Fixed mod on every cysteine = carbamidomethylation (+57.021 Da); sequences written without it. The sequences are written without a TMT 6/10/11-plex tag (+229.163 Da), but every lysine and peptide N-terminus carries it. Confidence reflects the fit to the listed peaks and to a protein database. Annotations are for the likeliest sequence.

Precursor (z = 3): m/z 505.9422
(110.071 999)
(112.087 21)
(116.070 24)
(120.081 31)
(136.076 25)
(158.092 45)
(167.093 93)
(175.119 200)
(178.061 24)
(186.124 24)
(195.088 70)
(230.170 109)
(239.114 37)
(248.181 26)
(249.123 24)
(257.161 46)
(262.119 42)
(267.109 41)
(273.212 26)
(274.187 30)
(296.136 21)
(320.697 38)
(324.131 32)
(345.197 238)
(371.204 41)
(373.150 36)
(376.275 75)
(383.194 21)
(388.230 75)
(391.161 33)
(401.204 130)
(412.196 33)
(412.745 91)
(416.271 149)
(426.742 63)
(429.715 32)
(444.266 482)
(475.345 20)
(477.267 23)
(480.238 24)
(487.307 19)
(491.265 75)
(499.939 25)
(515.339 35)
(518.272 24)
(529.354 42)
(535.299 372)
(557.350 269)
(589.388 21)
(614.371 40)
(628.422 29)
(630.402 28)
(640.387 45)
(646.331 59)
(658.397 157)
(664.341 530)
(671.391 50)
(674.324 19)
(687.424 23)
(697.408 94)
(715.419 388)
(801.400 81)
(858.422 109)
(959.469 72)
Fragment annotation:
- 110.071: imm H
- 112.087: imm R-NH3
- 120.081: imm F
- 158.092: y1-NH3
- 167.093: int GH-CO
- 175.119: y1
- 195.088: int GH
- 230.170: cleaved tag
- 239.114: int HE-CO
- 257.161: y2-NH3
- 262.119: int FN
- 267.109: int HE
- 274.187: y2
- 296.136: int TGH
- 324.131: int GHE
- 345.197: b1
- 371.204: y3-NH3
- 373.150: int EFN-H2O
- 388.230: y3
- 391.161: int EFN
- 401.204: y6++
- 416.271: a2
- 426.742: b6++
- 429.715: y7++
- 444.266: b2
- 480.238: y8++
- 491.265: b7++
- 499.939: prec-H2O+++
- 518.272: y4-NH3
- 529.354: a3
- 535.299: y4
- 557.350: b3
- 630.402: a4
- 640.387: b4-H2O
- 646.331: y5-H2O
- 658.397: b4
- 664.341: y5
- 687.424: a5
- 697.408: b5-H2O
- 715.419: b5
- 801.400: y6
- 858.422: y7
- 959.469: y8
Assignment: DVLTGHEFNVR
How sure: almost certain, 99%
Lower-ranked matches: n/a
PTMs: only the fixed ones
Formula: C64[13C]4H107N18[15N]O20
Matched intensity: 89%
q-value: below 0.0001

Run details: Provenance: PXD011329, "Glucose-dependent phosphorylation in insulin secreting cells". Source organism: Rattus norvegicus. The sample: strain: INS-1E; material: cell lysate; medium: Krebs-Ringer bicarbonate HEPES buffer; multiplexed conditions: high glucose 16.7 mM and low glucose 2.5 mM at 5, 30 and 60 min. Protein cleavage by trypsin. Mass spectrometer: LTQ Orbitrap Elite.